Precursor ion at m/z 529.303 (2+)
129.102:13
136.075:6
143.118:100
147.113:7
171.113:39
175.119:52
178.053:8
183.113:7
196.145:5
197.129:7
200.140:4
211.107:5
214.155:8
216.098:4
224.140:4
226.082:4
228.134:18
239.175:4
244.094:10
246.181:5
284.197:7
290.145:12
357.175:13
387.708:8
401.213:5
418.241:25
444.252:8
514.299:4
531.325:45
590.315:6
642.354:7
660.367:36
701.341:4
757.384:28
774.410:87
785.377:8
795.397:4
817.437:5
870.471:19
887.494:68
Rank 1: GILNEIKDR, almost certain, 99%
Mods: none
Chemical formula: C45H80N14O15
Calculated monoisotopic mass: 1056.5928 Da
Share of listed intensity explained: 85%
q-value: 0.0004
Source protein: Complement component C8 beta chain (C8B, P07358)
Position in protein: 405-413
Peak assignments: 175.119 is y(1)+ | 290.145 is y(2)+ | 418.241 is y(3)+ | 531.325 is y(4)+ | 660.367 is y(5)+ | 774.410 is y(6)+ | 387.708 is y(6)++ | 887.494 is y(7)+ | 444.252 is y(7)++ | 171.113 is b(2)+ | 284.197 is b(3)+ | 401.213 is y(3)-NH3+ | 514.299 is y(4)-NH3+ | 642.354 is y(5)-H2O+ | 757.384 is y(6)-NH3+ | 870.471 is y(7)-NH3+ | 143.118 is a(2)+ | 200.140 is internal-LN-CO | 216.098 is internal-NE-CO | 226.082 is internal-NE-H2O | 228.134 is internal-LN | 244.094 is internal-NE | 357.175 is internal-LNE

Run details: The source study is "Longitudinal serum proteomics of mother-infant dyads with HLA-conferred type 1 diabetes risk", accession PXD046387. Material from Homo sapiens was analysed. Conditions of this sample: material: serum; clinical group: HLA-conferred type 1 diabetes risk; time: time of delivery. The proteins were cleaved with trypsin. Measured on Q Exactive HF (HCD).